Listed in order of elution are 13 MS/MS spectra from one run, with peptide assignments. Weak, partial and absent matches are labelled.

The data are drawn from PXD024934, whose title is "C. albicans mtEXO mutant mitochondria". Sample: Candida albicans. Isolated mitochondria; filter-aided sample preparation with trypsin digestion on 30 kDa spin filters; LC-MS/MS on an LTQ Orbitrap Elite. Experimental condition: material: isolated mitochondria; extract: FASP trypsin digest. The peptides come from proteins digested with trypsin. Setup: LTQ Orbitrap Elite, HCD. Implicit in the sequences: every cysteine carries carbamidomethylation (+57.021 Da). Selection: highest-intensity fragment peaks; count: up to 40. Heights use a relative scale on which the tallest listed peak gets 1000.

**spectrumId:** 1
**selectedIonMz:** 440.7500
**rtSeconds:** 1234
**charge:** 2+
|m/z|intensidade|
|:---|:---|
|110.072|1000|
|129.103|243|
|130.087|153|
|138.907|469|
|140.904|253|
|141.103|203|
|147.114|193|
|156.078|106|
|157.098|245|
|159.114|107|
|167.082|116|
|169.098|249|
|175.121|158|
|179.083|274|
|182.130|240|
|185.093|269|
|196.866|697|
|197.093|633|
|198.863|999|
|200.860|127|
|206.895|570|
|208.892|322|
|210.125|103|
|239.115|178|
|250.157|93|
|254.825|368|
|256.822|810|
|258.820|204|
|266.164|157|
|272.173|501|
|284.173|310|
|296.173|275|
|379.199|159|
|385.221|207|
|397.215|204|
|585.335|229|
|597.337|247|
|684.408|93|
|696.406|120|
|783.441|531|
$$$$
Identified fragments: no ion series assigned
Peptide: none found
Neutral mass: 879.485 Da

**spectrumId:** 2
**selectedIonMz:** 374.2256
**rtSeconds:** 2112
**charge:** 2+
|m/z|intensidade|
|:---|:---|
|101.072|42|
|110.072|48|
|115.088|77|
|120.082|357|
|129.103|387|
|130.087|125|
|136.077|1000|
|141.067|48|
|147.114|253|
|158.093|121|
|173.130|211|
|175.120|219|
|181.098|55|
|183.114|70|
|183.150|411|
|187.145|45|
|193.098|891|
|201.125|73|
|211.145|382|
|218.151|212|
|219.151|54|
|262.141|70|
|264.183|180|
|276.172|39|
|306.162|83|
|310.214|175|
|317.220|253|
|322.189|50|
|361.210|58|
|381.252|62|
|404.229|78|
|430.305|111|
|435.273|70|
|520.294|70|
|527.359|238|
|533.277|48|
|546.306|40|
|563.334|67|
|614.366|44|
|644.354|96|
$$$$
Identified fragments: y1 (147.114), y2 (218.151), y3 (317.220), y4 (430.305), y5 (527.359), y5++ (264.183), y1-H2O (129.103), y1-NH3 (130.087), y2-NH3 (201.125), a2 (193.098), internal PI-CO (183.150), internal PI (211.145), internal PIV (310.214), internal PIVA (381.252), Imm-Y (136.077)
Peptide: GYPIVAK
Probability: 0.95
Monoisotopic mass: 746.4327 Da
Error: +5.3 ppm
Neutral mass: 746.437 Da
Residues whose order the peaks leave open: G1-Y2

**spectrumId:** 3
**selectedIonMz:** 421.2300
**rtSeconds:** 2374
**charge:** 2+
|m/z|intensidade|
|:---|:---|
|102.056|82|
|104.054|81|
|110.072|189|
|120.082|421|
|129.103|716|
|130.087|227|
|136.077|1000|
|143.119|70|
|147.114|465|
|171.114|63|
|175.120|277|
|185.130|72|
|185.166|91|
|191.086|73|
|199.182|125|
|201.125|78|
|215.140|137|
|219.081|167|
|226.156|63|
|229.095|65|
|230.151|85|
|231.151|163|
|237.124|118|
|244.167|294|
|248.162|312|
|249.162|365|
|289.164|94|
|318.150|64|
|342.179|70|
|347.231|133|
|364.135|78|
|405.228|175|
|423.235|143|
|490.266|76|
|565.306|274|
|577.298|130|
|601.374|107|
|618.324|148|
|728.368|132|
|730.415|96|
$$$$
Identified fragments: y1 (147.114), y2 (248.162), y3 (347.231), y5 (565.306), y6 (728.368), y1-H2O (129.103), y1-NH3 (130.087), y2-H2O (230.151), a2 (249.162), internal SM-CO (191.086), internal VT (201.125), internal SM (219.081), internal SMV (318.150), Imm-M (104.054), Imm-Y (136.077)
Peptide: LYSMVTK
Probability: 0.90
Monoisotopic mass: 840.4415 Da
Error: +4.7 ppm
Neutral mass: 840.445 Da
Residues whose order the peaks leave open: S3-M4

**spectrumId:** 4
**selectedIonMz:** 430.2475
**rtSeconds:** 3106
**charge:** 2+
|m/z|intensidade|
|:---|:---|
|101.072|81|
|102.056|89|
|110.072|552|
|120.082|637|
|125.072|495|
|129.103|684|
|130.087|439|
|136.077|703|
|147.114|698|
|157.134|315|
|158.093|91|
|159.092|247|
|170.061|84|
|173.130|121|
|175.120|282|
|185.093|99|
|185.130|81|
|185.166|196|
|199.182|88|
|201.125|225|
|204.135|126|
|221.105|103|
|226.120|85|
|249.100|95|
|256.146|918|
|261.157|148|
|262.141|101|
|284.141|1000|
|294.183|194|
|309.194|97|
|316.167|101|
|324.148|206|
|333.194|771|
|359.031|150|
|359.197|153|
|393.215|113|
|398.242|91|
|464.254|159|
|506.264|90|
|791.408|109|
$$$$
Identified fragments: no ion series assigned
Peptide: not identified
Neutral mass: 858.480 Da

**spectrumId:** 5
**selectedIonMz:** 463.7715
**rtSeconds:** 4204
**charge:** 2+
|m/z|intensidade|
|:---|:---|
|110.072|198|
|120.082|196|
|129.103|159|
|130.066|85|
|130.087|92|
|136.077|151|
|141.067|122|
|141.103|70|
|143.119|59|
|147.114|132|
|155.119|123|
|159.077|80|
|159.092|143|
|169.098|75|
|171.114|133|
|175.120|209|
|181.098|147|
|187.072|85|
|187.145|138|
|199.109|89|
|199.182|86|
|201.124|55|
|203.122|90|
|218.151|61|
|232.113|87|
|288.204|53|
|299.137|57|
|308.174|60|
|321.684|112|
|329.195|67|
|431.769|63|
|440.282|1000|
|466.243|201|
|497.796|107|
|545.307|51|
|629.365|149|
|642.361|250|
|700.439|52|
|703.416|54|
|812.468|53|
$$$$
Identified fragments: y1 (175.120), y2 (288.204), b2 (169.098), a2 (141.103)
Peptide: APLDIEIR
Probability: 0.30
Other possibilities: something unlisted (0.70)
Neutral mass: 925.528 Da

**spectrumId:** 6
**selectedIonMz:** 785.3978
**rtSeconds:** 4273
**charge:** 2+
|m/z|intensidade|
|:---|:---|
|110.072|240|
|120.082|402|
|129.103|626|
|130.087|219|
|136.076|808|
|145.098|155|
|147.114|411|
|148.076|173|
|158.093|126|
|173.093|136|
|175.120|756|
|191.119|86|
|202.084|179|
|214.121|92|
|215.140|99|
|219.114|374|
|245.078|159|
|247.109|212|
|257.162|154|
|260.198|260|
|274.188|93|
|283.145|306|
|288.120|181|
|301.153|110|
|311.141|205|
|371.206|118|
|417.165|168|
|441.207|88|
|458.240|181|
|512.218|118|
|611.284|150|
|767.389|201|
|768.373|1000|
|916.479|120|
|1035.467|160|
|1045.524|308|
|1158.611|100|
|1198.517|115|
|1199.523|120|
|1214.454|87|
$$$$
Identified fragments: no ion series assigned
Peptide: unassigned
Neutral mass: 1568.781 Da

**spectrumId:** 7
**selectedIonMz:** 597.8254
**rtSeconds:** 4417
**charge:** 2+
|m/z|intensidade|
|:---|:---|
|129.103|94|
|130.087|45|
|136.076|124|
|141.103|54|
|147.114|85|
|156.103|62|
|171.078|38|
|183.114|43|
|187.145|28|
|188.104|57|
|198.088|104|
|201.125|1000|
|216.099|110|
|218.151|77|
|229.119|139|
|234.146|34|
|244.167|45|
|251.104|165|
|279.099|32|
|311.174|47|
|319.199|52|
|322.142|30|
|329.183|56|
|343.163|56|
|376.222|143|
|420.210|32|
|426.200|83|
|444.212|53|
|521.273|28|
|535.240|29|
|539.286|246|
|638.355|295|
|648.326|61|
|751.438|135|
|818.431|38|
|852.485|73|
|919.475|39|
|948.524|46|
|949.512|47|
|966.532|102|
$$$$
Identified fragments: y1 (147.114), y6 (751.438), y6++ (376.222), y7 (852.485), y8 (966.532), b2 (229.119), b3 (343.163), b4 (444.212), y1-H2O (129.103), y1-NH3 (130.087), y8-H2O (948.524), y8-NH3 (949.512), b4-H2O (426.200), a2 (201.125), internal NT-CO (188.104), internal NT-H2O (198.088), internal NT (216.099), internal INT-H2O (311.174), internal INT (329.183)
Peptide: DINTFAMRVK
Probability: 0.50
Other possibilities: something unlisted (0.50)
Neutral mass: 1193.636 Da

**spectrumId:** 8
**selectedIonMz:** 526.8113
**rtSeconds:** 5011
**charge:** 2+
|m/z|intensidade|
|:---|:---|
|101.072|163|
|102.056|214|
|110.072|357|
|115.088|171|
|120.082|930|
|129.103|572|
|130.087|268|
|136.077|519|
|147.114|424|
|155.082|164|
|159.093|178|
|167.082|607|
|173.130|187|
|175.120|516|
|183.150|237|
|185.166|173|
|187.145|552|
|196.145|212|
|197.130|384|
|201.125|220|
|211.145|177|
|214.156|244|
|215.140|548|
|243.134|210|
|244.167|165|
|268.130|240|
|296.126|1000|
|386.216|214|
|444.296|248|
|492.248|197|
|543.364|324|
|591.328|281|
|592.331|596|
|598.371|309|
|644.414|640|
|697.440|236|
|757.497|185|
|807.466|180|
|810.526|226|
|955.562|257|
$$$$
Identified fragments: no ion series assigned
Peptide: unidentified
Neutral mass: 1051.608 Da

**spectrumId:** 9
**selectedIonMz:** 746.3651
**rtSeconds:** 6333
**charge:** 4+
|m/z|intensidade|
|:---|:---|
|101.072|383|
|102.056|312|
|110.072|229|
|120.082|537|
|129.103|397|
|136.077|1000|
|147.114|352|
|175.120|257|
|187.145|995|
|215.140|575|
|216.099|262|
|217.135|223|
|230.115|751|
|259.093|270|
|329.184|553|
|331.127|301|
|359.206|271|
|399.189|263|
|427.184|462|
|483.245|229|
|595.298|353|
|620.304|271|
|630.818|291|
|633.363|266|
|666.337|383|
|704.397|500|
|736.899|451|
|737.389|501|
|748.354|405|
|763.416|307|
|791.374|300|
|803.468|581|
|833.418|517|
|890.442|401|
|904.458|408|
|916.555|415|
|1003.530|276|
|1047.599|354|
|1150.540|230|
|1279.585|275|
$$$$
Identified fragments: no ion series assigned
Peptide: none found
Neutral mass: 2981.431 Da

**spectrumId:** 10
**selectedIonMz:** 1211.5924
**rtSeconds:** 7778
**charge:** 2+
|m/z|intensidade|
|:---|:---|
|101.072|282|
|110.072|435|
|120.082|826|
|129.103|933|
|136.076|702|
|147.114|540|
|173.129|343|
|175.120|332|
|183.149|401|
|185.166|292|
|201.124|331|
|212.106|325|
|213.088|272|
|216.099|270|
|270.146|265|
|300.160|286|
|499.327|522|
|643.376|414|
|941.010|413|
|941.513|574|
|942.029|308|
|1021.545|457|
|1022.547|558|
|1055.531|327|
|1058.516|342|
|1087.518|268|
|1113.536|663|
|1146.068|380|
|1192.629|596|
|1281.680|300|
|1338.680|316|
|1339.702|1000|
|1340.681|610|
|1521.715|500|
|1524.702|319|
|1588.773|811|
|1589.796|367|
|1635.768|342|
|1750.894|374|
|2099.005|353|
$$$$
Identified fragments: no ion series assigned
Peptide: not identified
Neutral mass: 2421.170 Da

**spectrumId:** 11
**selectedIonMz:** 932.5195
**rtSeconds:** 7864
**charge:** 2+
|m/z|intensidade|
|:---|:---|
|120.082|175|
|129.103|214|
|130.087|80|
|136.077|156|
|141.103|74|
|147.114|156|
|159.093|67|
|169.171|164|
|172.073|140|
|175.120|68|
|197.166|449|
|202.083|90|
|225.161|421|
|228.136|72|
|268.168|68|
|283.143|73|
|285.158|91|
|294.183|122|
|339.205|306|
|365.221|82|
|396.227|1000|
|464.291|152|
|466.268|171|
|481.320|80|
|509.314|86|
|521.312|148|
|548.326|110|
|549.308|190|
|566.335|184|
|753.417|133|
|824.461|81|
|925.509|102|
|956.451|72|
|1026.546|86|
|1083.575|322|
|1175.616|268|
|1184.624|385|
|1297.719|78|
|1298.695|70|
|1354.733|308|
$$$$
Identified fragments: no ion series assigned
Peptide: not identified
Neutral mass: 1863.024 Da

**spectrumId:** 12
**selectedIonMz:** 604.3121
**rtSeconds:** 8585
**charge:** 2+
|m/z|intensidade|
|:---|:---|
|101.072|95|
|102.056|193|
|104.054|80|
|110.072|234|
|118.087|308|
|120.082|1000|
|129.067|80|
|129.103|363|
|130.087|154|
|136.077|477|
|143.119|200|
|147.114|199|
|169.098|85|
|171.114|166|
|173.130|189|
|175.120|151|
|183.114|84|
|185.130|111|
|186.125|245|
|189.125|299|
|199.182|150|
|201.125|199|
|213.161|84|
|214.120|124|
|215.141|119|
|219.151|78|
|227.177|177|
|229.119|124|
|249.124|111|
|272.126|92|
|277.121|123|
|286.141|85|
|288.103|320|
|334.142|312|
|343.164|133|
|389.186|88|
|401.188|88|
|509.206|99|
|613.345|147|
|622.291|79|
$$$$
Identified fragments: y1 (118.087), y2 (189.125), b2 (277.121), b3 (334.142), y2-H2O (171.114), a2 (249.124), internal GDV (272.126), internal LGD (286.141), Imm-E (102.056), Imm-M (104.054), Imm-F (120.082)
Peptide: FEGMIGLGDVAV
Probability: 0.35
Other possibilities: something unlisted (0.65)
Neutral mass: 1206.610 Da

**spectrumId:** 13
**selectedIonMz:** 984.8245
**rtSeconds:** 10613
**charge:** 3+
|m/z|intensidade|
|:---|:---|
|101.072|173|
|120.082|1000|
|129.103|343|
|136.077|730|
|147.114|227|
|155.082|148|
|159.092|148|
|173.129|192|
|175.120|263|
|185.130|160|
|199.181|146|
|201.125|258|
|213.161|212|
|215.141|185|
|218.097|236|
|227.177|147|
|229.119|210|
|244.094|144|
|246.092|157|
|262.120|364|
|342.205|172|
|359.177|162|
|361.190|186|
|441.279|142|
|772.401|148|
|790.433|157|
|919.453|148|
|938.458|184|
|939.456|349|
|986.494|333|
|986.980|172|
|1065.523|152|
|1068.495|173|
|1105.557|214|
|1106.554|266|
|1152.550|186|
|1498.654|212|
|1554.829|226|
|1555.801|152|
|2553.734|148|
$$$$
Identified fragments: no ion series assigned
Peptide: no peptide assigned
Neutral mass: 2951.452 Da